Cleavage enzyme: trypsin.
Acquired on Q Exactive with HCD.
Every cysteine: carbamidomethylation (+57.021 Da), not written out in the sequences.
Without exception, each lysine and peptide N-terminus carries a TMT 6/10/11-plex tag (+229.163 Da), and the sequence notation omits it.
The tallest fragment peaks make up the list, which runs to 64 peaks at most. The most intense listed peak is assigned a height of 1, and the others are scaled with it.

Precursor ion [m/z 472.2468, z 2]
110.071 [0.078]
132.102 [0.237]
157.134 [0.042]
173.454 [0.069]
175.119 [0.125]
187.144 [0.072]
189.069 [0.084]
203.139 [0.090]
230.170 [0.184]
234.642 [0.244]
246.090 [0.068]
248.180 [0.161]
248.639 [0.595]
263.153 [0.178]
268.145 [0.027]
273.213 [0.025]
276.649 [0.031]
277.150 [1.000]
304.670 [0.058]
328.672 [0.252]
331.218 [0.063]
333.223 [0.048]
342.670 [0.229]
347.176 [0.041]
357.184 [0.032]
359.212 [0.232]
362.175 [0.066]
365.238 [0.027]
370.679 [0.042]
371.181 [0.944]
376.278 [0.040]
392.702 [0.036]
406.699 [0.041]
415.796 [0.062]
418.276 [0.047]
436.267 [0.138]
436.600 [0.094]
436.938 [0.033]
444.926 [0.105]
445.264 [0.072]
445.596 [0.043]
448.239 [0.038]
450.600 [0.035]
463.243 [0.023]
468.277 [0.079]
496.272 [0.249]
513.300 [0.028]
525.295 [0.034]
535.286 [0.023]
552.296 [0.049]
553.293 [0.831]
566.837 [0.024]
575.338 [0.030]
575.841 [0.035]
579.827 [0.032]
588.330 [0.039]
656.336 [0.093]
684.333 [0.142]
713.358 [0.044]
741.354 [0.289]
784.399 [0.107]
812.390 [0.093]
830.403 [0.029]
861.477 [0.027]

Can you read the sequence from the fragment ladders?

From precursor m/z 472.2468 and charge 2+, the neutral mass comes to 942.479 Da.

b ladder, read from the N-terminal end, beginning with a proton (1.007):
b1 359.212: +358.205 = E with the terminal +229.16
b2 496.272: +137.060 = H
b3 553.293: +57.021 = G
b4 684.333: +131.040 = M
b5 741.354: +57.021 = G
b6 812.390: +71.036 = A
From the last b ion up to MH+ less water: 113.09 = L/I

The peptide in the match is EHGMGAI, at 942.480 Da by calculation. Note that the steps do not separate L from I.

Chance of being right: 0.98
Annotated peaks: [(110.071, "imm H"), (132.102, "y1"), (189.069, "GM internal"), (203.139, "y2"), (230.170, "cleaved tag"), (246.090, "GMG internal"), (331.218, "a1"), (342.670, "b4++"), (359.212, "b1"), (362.175, "b5-H2O++"), (371.181, "b5++"), (406.699, "b6++"), (463.243, "p-H2O++"), (468.277, "a2"), (496.272, "b2"), (525.295, "a3"), (535.286, "b3-H2O"), (553.293, "b3"), (656.336, "a4"), (684.333, "b4"), (713.358, "a5"), (741.354, "b5"), (784.399, "a6"), (812.390, "b6")]